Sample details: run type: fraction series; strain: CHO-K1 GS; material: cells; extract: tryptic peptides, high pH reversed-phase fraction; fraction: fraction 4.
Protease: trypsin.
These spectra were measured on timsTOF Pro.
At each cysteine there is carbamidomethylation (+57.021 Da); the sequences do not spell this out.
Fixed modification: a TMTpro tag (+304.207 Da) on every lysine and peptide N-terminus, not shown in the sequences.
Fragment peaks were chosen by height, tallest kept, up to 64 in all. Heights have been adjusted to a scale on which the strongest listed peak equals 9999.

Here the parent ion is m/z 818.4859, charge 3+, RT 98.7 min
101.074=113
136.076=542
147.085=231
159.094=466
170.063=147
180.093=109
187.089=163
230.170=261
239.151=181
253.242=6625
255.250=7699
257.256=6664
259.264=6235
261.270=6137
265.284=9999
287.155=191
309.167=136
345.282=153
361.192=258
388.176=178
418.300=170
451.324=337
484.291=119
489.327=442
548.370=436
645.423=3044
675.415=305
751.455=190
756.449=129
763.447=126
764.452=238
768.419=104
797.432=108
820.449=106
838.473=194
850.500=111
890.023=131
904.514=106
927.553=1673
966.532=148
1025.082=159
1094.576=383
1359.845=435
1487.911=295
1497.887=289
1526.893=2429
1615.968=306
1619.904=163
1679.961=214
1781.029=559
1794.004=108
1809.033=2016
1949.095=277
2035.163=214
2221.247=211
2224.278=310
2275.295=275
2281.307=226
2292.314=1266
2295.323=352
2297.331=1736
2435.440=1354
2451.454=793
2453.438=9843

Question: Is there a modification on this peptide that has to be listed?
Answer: No, none to report.

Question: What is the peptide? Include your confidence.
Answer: LSWFQQKPGQPPK, 99%

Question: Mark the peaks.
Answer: {"imm W": 159.094, "b1": 418.300, "y2": 548.370, "y3": 645.423, "y4-NH3": 756.449, "b4": 838.473, "y6": 927.553, "b5": 966.532, "y7": 1359.845, "y8": 1487.911, "b7": 1526.893, "y9": 1615.968, "a10": 1781.029, "b10": 1809.033, "y11": 1949.095, "p": 2453.438}

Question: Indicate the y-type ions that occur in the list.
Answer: y2, y3, y6, y7, y8, y9 and y11.